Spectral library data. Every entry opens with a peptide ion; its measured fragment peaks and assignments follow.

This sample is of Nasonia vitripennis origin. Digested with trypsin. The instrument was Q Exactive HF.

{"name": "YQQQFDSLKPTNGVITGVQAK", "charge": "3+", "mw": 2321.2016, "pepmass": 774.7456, "ions": [[173.128, 43], [175.119, 15], [181.097, 36], [199.180, 18], [201.123, 18, "y2-NH3"], [218.149, 10, "y2"], [227.175, 9], [228.133, 10], [240.095, 11], [257.124, 13], [261.155, 32], [274.121, 9, "b2-H2O"], [275.075, 28], [292.129, 50, "b2"], [299.135, 9], [361.153, 16], [374.239, 18], [388.163, 15], [420.187, 12, "b3"], [475.191, 14], [502.297, 27, "y5"], [516.238, 14], [571.238, 9], [573.337, 35], [588.279, 16], [592.835, 13, "y12^2"], [603.346, 27, "y6"], [615.782, 10], [616.283, 12], [656.886, 13, "y13^2"], [672.404, 17], [674.819, 9], [701.325, 11], [716.424, 35, "y7"], [717.417, 17], [753.039, 15], [765.368, 14], [765.854, 12], [766.361, 14], [769.376, 12], [801.446, 19], [814.461, 11, "y16^2"], [815.484, 11], [816.439, 11], [821.377, 19], [872.524, 11, "y9"], [887.986, 20, "y17^2"], [943.505, 13, "y18-NH3^2"], [944.466, 12], [952.017, 10, "y18^2"], [952.516, 14, "y18^2 13C"], [961.475, 100], [991.450, 12], [1007.046, 9, "y19-H2O^2"], [1007.536, 30, "y19-NH3^2"], [1016.048, 22, "y19^2"], [1020.463, 10], [1044.534, 13], [1074.560, 25], [1145.600, 13], [1184.661, 60, "y12"], [1188.601, 28], [1321.606, 19], [1348.636, 22]]}
ID confidence: 0.90

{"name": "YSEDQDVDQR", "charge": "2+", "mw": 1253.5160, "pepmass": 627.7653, "ions": [[107.715, 19], [110.071, 21], [129.101, 60], [130.086, 18], [136.075, 100, "Y immonium"], [147.112, 24], [175.118, 21, "y1"], [215.605, 17], [223.107, 34, "a2"], [272.171, 26], [303.175, 81, "y2"], [355.131, 16], [418.205, 22, "y3"], [517.267, 19, "y4"], [632.298, 26, "y5"], [722.331, 17], [760.354, 25, "y6"], [1004.427, 32, "y8"]]}
ID confidence: 0.99

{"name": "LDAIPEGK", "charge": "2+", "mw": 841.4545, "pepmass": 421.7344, "ions": [[70.066, 11, "P immonium"], [72.081, 8], [84.045, 1, "E-H2O immonium"], [84.081, 7, "K-NH3 immonium"], [86.097, 100, "L/I immonium"], [88.039, 1, "D immonium"], [110.071, 3], [120.081, 6], [129.102, 12, "y1-H2O"], [130.086, 4, "y1-NH3"], [136.075, 3], [143.118, 10], [147.112, 7, "y1"], [157.133, 17, "internal-AI-CO"], [167.081, 3], [171.113, 5], [173.091, 1], [175.118, 3], [183.112, 14], [185.128, 4, "internal-AI"], [186.124, 3, "y2-H2O"], [187.071, 1, "internal-DA"], [191.098, 1], [191.117, 1], [199.106, 1, "internal-PE-CO"], [201.104, 1], [201.123, 24, "a2"], [204.114, 1], [204.134, 23, "y2"], [225.098, 1], [227.102, 7, "internal-PE"], [229.118, 34, "b2"], [246.181, 5], [247.640, 1], [254.149, 1], [278.676, 3], [284.123, 3, "internal-PEG"], [300.154, 25, "b3"], [302.133, 3], [312.127, 1], [315.165, 3, "y3-H2O"], [333.176, 2, "y3"], [351.202, 1], [360.221, 2], [365.186, 3], [367.233, 7], [368.231, 2], [374.213, 1], [385.243, 3], [388.230, 1], [412.216, 7, "y4-H2O"], [430.229, 89, "y4"], [446.258, 1], [459.287, 1], [487.298, 3], [525.286, 1], [543.314, 5, "y5"], [556.343, 3], [558.336, 1], [561.279, 2], [614.349, 10, "y6"], [659.381, 3], [674.369, 3], [729.377, 4, "y7"]]}
ID confidence: 0.99

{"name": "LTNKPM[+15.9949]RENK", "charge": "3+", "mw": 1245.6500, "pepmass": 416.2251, "ions": [[101.108, 4, "K immonium"], [104.054, 5, "M immonium"], [110.072, 5], [121.606, 3], [129.103, 100, "y1-H2O"], [130.087, 14, "y1-NH3"], [142.123, 16], [147.113, 21, "y1"], [152.108, 8], [166.061, 4], [169.134, 3], [175.119, 15], [187.145, 21, "a2"], [209.093, 10], [215.139, 5, "b2"], [216.098, 6], [226.120, 23], [243.145, 5, "y2-H2O"], [261.155, 5, "y2"], [283.176, 3], [293.195, 4], [302.505, 7], [309.157, 3], [327.167, 4], [345.977, 5], [359.161, 3], [395.224, 3], [398.225, 3], [407.221, 12], [440.236, 5], [459.742, 10, "y7^2"], [484.768, 11, "y8-CH4SO^2"], [503.238, 4], [508.251, 5, "y8-NH3^2"], [515.257, 4], [516.768, 20, "y8^2"], [526.777, 4], [535.292, 27, "y9-CH4SO^2"], [539.308, 11], [540.292, 3], [558.779, 6, "y9-NH3^2"], [567.292, 50, "y9^2"], [572.286, 3], [573.287, 5], [662.305, 3], [685.345, 20], [700.414, 3], [702.352, 17], [705.406, 3], [726.390, 25, "y6-CH4SO"], [773.366, 4, "y6-NH3"], [790.388, 33, "y6"], [918.459, 3]]}
ID confidence: 0.99